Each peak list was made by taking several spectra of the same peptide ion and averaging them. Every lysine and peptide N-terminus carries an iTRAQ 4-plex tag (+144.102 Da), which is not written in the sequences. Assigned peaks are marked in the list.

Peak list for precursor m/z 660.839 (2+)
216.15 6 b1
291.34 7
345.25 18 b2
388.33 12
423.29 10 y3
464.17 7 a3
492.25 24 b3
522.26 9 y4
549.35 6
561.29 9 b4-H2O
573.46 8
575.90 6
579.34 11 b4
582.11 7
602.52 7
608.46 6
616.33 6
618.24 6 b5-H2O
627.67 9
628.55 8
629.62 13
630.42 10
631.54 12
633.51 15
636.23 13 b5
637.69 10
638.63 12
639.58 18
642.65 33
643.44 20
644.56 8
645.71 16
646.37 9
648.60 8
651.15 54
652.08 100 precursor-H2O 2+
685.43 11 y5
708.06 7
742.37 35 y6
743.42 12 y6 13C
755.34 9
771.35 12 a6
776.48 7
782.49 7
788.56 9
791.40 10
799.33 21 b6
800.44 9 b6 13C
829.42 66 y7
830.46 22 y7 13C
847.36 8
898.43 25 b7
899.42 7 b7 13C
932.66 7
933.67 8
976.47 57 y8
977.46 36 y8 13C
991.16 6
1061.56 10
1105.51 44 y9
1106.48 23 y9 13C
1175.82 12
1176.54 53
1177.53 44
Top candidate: AEFSGYVFTR
Posterior probability: 99%
Modifications: only the fixed ones
Calculated mass: 1319.6632 Da
Share of listed intensity explained: 53%
Bond coverage: 7 of 9
From protein: Protein HIGH CHLOROPHYLL FLUORESCENCE PHENOTYPE 173, chloroplastic (HCF173, Q8W4D6)
Species: Arabidopsis thaliana

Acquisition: The specimen is from Arabidopsis thaliana. The technique used to fragment the peptides was CID. MS2 resolution: low (0.5 m/z tolerance).